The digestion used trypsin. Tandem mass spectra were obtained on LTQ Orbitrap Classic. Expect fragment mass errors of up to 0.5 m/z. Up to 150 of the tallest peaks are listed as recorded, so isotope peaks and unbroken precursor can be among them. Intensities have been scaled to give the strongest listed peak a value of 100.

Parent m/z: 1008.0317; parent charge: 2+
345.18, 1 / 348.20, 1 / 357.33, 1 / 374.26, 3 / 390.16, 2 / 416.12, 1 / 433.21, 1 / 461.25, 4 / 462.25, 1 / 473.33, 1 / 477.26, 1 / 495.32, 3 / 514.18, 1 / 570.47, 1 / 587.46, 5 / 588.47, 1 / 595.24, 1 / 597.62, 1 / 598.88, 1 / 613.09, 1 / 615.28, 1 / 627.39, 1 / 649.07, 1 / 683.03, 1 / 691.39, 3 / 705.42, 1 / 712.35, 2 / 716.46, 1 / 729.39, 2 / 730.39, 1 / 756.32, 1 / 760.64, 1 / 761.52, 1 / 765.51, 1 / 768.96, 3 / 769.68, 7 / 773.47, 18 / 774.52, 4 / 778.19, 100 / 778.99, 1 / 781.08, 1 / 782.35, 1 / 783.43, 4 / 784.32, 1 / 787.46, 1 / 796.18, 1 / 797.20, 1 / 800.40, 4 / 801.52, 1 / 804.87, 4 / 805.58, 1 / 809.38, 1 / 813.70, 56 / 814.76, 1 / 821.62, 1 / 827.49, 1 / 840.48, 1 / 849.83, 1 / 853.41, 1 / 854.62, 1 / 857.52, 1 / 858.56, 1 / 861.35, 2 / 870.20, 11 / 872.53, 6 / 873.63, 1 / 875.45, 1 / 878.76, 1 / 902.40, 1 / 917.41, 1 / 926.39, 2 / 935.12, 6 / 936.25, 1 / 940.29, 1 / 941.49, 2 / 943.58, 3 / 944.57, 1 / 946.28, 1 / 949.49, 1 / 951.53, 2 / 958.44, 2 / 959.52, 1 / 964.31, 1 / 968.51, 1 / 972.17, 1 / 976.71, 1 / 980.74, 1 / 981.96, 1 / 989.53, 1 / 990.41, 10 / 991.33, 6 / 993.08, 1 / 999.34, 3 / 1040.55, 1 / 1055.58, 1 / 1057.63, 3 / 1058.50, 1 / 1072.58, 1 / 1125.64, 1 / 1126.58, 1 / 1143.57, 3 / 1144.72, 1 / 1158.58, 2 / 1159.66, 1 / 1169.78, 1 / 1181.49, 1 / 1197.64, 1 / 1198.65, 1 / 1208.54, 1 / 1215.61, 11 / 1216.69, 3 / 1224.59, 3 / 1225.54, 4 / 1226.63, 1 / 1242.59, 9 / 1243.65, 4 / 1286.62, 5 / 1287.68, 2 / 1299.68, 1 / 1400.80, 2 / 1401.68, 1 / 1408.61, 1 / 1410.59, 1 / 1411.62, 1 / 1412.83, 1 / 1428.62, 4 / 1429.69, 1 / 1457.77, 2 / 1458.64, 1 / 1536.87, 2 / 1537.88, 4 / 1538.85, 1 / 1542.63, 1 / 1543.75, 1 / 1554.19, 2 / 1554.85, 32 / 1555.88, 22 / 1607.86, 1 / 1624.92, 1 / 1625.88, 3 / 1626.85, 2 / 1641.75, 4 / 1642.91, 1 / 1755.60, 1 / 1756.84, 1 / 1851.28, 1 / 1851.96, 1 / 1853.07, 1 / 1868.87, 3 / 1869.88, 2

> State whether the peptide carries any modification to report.
Negative.

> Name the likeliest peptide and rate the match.
LYIAPGNAGTNAVGENVNIK
Confidence: 99%

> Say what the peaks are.
374.26 (y3) | 390.16 (b3) | 461.25 (b4) | 462.25 (b4 isotope) | 712.35 (b7-NH3) | 768.96 (y16-H2O^2+) | 773.47 (y7) | 774.52 (y7 isotope) | 778.19 (y16^2+) | 783.43 (b8-NH3) | 784.32 (b8-NH3 isotope) | 800.40 (b8) | 801.52 (b8 isotope) | 813.70 (y17^2+) | 870.20 (y18^2+) | 872.53 (y8) | 873.63 (y8 isotope) | 926.39 (y9-NH3) | 943.58 (y9) | 944.57 (y9 isotope) | 1057.63 (y10) | 1058.50 (y10 isotope) | 1143.57 (b12) | 1144.72 (b12 isotope) | 1215.61 (y12) | 1216.69 (y12 isotope) | 1224.59 (b13-H2O) | 1225.54 (b13-NH3) | 1226.63 (b13-NH3 isotope) | 1242.59 (b13) | 1243.65 (b13 isotope) | 1286.62 (y13) | 1287.68 (y13 isotope) | 1428.62 (b15) | 1429.69 (b15 isotope) | 1536.87 (y16-H2O) | 1537.88 (y16-NH3) | 1538.85 (y16-NH3 isotope) | 1554.85 (y16) | 1555.88 (y16 isotope) | 1625.88 (y17) | 1626.85 (y17 isotope) | 1641.75 (b17) | 1642.91 (b17 isotope) | 1868.87 (b19) | 1869.88 (b19 isotope)

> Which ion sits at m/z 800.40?
m/z 800.40 is b8: the first 8 residues (LYIAPGNA), charge 1+.

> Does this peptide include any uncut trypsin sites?
Missed sites: 0.